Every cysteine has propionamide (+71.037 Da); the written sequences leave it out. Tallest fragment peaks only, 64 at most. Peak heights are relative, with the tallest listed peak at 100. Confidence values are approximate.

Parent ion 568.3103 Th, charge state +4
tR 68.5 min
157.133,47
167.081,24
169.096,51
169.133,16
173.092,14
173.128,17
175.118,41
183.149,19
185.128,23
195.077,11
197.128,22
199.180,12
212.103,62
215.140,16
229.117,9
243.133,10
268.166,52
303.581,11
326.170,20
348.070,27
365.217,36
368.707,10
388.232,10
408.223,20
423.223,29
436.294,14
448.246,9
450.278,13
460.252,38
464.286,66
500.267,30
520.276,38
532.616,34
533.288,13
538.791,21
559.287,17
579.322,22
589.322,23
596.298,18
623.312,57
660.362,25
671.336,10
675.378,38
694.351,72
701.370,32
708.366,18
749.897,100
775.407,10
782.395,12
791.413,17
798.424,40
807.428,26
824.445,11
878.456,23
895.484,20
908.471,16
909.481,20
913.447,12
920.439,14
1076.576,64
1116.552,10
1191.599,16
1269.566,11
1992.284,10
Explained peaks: 175.118 = y1, 450.278 = y3, 579.322 = y4, 708.366 = y5, 908.471 = y7, 1076.576 = y9, 538.791 = y9^2, 1191.599 = y10, 596.298 = y10^2, 701.370 = y12^2, 749.897 = y13^2, 500.267 = y13^3, 798.424 = y14^2, 532.616 = y14^3, 169.096 = b2, 268.166 = b3, 365.217 = b4, 464.286 = b5, 675.378 = b7, 436.294 = a5, 169.133 = internal-VP-28, 197.128 = internal-VP, 212.103 = internal-PN, 215.140 = internal-LE-28, 229.117 = internal-ID, 243.133 = internal-LE, 326.170 = internal-PID, 408.223 = internal-PVPN, 423.223 = internal-PPID, 520.276 = internal-PPPID
Leading candidate: PAVPVPNPPPIDPASLEEFKR
Certainty: 0.99
Mods: none
Formula: C105H164N26O30
Theoretical neutral mass: 2269.2107 Da
Precursor mass error: +0.6 ppm
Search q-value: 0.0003
Protein match: Plasmalemma vesicle associated protein (PLVAP, Q3ZC85)
Location: 403-423
Protein's organism: Bos taurus
Neutral mass: 2269.212 Da
Order not shown by the fragments: P1-A2, P6-N7, P10-I11, P13-A14, S15-L16, F19-K20

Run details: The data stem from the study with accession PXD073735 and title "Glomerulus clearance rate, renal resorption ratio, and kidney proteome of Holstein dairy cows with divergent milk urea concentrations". The sample was sourced from Bos taurus. Proteins were cut into peptides with trypsin. Instrument: Q Exactive HF.